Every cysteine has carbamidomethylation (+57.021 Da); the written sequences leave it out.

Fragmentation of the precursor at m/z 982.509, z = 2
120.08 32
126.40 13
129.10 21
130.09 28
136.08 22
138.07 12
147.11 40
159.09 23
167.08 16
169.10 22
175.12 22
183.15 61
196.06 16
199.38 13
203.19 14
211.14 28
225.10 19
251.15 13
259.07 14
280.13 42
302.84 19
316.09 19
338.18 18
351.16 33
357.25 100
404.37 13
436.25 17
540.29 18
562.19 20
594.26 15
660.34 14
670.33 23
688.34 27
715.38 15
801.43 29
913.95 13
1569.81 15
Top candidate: [Gln->pyro-Glu]-QAPALSHLMFGLGWDPIK (fairly high)
PTMs: cyclisation to pyroglutamate on the N-terminus
Intensity explained: 67%
Backbone bonds with an ion: 7 of 17
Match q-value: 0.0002
Order not shown by the fragments: Q1-P3, L5-H7, M9-L12, G13-D15, P16-I17
Ion assignments:
147.11	y(1)
357.25	y(3)
715.38	y(6)
280.13	b(3)
351.16	b(4)
688.34	b(7)
801.43	b(8)
129.10	y(1)-H2O
130.09	y(1)-NH3
670.33	b(7)-H2O
660.34	a(7)
169.10	int AP
183.15	int PI-CO
211.14	int PI
225.10	int SH
251.15	int HL
338.18	int LSH
120.08	F immonium
159.09	W immonium

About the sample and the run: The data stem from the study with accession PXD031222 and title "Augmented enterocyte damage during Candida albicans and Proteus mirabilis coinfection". The study's record names Candida albicans and Proteus mirabilis HI4320. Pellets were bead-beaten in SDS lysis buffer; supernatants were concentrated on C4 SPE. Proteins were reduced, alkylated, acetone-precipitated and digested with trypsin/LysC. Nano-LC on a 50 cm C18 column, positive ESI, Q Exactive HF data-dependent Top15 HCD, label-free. Recorded for this sample: strain: HI4320; medium: KBM cell culture medium; treatment: none (unconditioned medium); time: 5 h. Digestion was done with trypsin. Data were collected on Q Exactive HF.